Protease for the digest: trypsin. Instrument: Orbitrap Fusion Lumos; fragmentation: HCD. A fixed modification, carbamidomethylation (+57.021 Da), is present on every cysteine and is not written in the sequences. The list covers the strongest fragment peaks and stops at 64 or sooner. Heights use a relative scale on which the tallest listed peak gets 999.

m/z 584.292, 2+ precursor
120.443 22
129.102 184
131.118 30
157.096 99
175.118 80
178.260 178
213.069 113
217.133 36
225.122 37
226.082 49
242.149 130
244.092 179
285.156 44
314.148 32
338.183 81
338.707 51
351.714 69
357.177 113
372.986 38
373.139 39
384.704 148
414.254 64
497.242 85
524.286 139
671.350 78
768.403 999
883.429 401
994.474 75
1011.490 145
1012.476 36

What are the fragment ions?
  175.12 y1+
  338.18 y2+
  524.29 y4+
  671.35 y5+
  768.40 y6+
  384.70 y6++
  883.43 y7+
  1011.49 y8+
  157.10 b1+
  285.16 b2+
  497.24 b4+
  994.47 y8-NH3+
  129.10 a1+
  244.09 QD internal

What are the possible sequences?
[Carbamyl]-LQDPFSVYR (0.85); or anything else (0.15)

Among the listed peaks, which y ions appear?
y1, y2, y4, y5, y6, y7 and y8.

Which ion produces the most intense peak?
Assignment for m/z 768.403: y6+, i.e. the last 6 residues (PFSVYR), charge 1+.

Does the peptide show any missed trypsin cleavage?
Missed cleavages: none.